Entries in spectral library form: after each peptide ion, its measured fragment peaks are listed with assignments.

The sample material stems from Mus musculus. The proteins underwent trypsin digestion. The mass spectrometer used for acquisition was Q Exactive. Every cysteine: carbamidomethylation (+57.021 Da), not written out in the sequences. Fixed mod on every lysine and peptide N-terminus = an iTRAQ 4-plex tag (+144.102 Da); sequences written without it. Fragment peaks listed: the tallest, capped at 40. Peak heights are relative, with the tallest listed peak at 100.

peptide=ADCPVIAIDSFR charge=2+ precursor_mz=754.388
120.081	10	immonium F
145.109	23	cleaved tag
158.093	8	y1-NH3
169.134	13	int. PV-CO
175.119	41	y1
188.151	17	a1
197.129	14	int. PV
207.113	12	?
216.146	18	b1
259.188	9	?
291.215	13	?
305.161	10	y2-NH3
310.212	10	int. PVI
322.187	8	y2
330.169	7	?
331.173	76	b2
348.201	7	?
357.159	15	int. CPV
381.250	16	int. PVIA
400.195	28	?
409.219	100	y3
463.210	35	a3
491.205	41	b3
497.247	10	?
507.220	10	y4-NH3
524.246	12	y4
588.258	13	b4
637.330	7	y5
659.332	14	a5
687.326	37	b5
708.369	34	y6
800.411	16	b6
821.452	30	y7
871.447	10	b7
920.520	17	y8
1017.574	93	y9
1177.604	48	y10
1292.632	26	y11
1362.713	11	?
1363.669	47	?
Confidence: firm

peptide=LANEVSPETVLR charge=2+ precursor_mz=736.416
110.071	39	?
120.081	23	?
133.043	12	?
136.076	41	?
145.109	91	cleaved tag
149.622	18	?
149.637	17	?
159.092	17	?
175.119	100	y1
178.210	12	?
227.102	14	int. PE
230.198	21	a1
258.193	35	b1
271.177	14	y2-NH3
291.215	60	?
310.139	14	int. PET-H2O
328.150	13	int. PET
374.178	31	?
388.266	17	?
415.279	12	a3
443.274	35	b3
488.319	30	y4
500.250	18	?
544.323	15	a4
567.301	13	?
571.285	12	?
572.315	59	b4
671.387	17	b5
714.414	37	y6
740.361	17	?
758.416	14	b6
801.448	54	y7
818.363	15	?
900.515	57	y8
1029.561	30	y9
1098.506	12	?
1126.577	15	y10-NH3
1143.599	41	y10
1214.637	71	y11
1327.722	83	?
Confidence: firm

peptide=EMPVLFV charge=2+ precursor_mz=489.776
118.086	7	y1
120.081	100	immonium F
145.108	6	cleaved tag
149.044	2	?
154.048	3	?
156.053	2	?
162.133	4	?
164.921	2	?
169.134	3	int. PV-CO
175.119	5	?
197.129	2	int. PV
197.570	2	?
203.138	2	?
214.051	2	?
219.148	3	?
233.164	5	?
246.157	4	a1
255.743	2	?
259.144	2	?
265.154	14	y2
274.152	14	b1
287.430	2	?
291.214	4	?
329.266	12	?
377.198	2	a2
400.983	15	?
405.192	43	b2
418.258	3	?
418.994	14	?
437.526	2	?
460.846	2	?
461.296	2	?
471.268	3	?
502.245	18	b3
573.320	18	a4
601.314	67	b4
686.406	5	a5
699.771	3	?
714.396	9	b5
774.016	2	?
Confidence: firm

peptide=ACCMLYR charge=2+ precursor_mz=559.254
110.071	7	?
136.076	22	immonium Y
145.108	46	cleaved tag
155.082	7	?
158.092	10	y1-NH3
175.119	44	y1
188.151	15	a1
216.146	9	b1
216.182	8	?
244.178	9	?
291.215	50	?
301.096	7	?
321.068	6	?
321.155	11	y2-NH3
338.182	9	y2
376.177	6	b2
390.284	7	?
392.106	13	?
404.299	7	?
405.303	14	?
432.136	6	?
445.198	14	?
452.108	12	int. CCM
461.321	7	?
462.324	22	?
508.213	7	a3
536.208	26	b3
541.366	6	?
544.358	55	?
576.239	11	?
582.307	8	y4
639.254	10	a4
645.407	10	?
667.249	28	b4
742.337	13	y5
780.333	12	b5
873.499	19	?
882.397	8	?
902.368	41	y6
973.405	100	?
Confidence: firm

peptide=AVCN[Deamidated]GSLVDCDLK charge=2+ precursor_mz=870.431
110.071	6	?
133.043	4	immonium C(cam)
136.075	8	?
145.108	42	cleaved tag
173.128	4	?
175.119	11	?
188.150	34	a1
195.087	4	?
216.146	66	b1
228.182	6	?
240.134	7	?
259.152	6	?
276.064	8	int. CN[Deamidated]
287.220	16	a2
291.215	78	y1
301.198	4	?
315.215	35	b2
333.087	4	int. CN[Deamidated]G
355.161	7	?
358.219	4	?
384.236	21	?
391.091	7	int. DCD
402.110	4	?
404.299	100	y2
429.256	5	?
447.250	14	a3
475.245	21	b3
493.257	6	?
519.325	13	y3
544.285	19	?
590.272	40	b4
647.292	5	b5
679.356	35	y4
716.316	8	b6-H2O
734.325	13	b6
794.384	27	y5
893.456	11	y6
1150.587	20	y9
1265.619	6	y10
1426.650	4	?
Confidence: firm

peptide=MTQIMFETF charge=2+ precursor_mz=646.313
101.071	4	immonium Q
102.055	7	immonium E
104.053	8	immonium M
120.081	67	immonium F
136.076	5	?
145.109	7	cleaved tag
159.092	5	?
166.086	42	y1
175.119	5	?
185.092	4	?
185.165	4	?
213.087	7	?
221.129	5	?
242.150	5	int. QI
243.134	6	?
249.123	15	y2-H2O
251.121	6	int. MF-CO
267.134	29	y2
276.150	8	b1
277.119	14	int. FE
279.116	4	int. MF
291.215	17	?
360.155	11	?
377.196	6	b2
378.166	5	y3-H2O
378.246	5	?
394.225	6	?
404.297	7	?
461.230	14	?
477.261	11	a3
487.246	9	b3-H2O
505.256	98	b3
590.346	20	a4
618.340	100	b4
628.417	6	?
725.302	6	?
749.381	41	b5
754.336	4	?
896.451	6	b6
964.470	6	?
Confidence: firm